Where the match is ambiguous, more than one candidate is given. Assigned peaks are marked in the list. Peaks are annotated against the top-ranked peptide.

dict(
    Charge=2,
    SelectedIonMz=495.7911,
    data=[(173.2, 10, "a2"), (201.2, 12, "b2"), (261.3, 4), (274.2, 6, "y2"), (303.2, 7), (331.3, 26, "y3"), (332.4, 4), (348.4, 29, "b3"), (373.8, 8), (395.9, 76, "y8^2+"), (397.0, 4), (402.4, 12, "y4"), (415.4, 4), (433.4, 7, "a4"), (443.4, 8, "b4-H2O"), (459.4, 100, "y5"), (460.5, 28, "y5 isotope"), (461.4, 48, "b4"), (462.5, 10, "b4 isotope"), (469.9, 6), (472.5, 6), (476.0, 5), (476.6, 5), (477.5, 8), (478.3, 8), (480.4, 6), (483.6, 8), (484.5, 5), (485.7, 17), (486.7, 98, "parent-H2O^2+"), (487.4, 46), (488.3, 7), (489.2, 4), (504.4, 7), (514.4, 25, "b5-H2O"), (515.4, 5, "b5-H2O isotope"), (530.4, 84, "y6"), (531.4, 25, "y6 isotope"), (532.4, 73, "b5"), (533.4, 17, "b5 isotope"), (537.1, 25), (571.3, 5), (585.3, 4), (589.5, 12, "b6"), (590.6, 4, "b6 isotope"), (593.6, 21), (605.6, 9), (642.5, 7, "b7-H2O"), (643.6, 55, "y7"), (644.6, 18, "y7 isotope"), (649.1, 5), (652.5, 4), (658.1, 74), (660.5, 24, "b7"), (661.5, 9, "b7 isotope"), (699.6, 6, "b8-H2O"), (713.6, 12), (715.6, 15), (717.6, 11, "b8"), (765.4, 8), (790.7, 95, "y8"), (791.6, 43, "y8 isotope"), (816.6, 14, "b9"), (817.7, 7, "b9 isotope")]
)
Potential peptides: {"SLFLAGAGVR": 0.99}
Formula: C45H75N13O12
Precursor error: +1.8 ppm
Explained intensity: 74%
Precursor neutral mass: 989.568 Da
Residues whose order the peaks leave open: S1-L2

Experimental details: This sample is of Selaginella moellendorffii origin. The sample: run type: fraction series; material: green tissue; extract: native protein extract, size exclusion chromatography; fraction: SEC fraction 26. Enzyme used for proteolysis: trypsin. Source instrument: Orbitrap Fusion Lumos. MS2 resolution: low (0.5 m/z tolerance).